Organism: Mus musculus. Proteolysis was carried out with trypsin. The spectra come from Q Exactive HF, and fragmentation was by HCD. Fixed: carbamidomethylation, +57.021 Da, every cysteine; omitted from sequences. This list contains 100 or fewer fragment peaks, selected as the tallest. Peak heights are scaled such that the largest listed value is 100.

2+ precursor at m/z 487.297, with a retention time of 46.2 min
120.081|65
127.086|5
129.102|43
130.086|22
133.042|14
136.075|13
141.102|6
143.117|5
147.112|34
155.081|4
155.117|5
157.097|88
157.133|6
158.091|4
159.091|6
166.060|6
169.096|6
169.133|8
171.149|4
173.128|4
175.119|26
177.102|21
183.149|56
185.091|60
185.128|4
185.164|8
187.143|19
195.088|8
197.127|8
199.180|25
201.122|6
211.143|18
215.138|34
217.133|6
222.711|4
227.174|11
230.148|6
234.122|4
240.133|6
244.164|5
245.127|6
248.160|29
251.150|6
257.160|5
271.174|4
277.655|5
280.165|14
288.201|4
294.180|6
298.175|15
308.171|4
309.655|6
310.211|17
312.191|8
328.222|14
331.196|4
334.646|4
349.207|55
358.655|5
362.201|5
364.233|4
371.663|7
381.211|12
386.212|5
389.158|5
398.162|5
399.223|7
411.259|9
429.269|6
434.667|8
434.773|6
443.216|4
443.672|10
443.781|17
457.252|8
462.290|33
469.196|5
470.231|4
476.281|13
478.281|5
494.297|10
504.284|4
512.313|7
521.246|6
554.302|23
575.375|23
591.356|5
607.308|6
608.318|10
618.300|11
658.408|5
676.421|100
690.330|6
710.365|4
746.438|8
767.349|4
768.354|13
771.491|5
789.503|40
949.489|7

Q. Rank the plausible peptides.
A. SPITIITTK 99%

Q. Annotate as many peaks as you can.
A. y1-18 = 129.102, y1-17 = 130.086, y1 = 147.112, a2 = 157.097, internal-PI-28 = 183.149, b2 = 185.091, internal-IT-28 = 187.143, internal-IT-18 = 197.127, internal-II-28 = 199.180, internal-PI = 211.143, internal-IT = 215.138, internal-II = 227.174, y2-18 = 230.148, y2 = 248.160, b3-18 = 280.165, internal-PIT-18 = 294.180, b3 = 298.175, internal-ITI-18 = 310.211, internal-PIT = 312.191, internal-ITI = 328.222, y3-18 = 331.196, y3 = 349.207, b4-18 = 381.211, b4 = 399.223, internal-TIIT = 429.269, y8-18^2 = 434.773, y8^2 = 443.781, y4 = 462.290, b5-18 = 494.297, y5 = 575.375, y6-18 = 658.408, y6 = 676.421, y7-18 = 771.491, y7 = 789.503

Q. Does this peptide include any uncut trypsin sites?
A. Count: 0.

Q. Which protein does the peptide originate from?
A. Host cell factor 1 (Hcfc1, Q61191), residues 794 to 802.

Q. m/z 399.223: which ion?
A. Ion b4 is the peak at m/z 399.223: the first 4 residues (SPIT), charge 1+.